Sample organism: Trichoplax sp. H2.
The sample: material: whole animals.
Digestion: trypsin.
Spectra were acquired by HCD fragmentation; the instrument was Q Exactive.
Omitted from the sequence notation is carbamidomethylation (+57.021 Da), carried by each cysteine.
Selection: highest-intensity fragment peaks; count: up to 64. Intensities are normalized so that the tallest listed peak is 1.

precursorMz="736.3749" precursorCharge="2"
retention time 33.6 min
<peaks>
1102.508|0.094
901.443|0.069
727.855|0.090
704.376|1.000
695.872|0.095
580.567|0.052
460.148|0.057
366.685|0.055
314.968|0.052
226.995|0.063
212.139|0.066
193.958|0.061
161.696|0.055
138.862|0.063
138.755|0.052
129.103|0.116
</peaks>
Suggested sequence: KIQHSNM[Oxidation]LNQSR - 60%; else none of these - 40%
Observed mass: 1470.735 Da
Fragment matches: {"1102.508": "y9", "901.443": "y8-CH4SO", "704.376": "precursor-CH4SO(2+)", "727.855": "precursor-NH3(2+)"}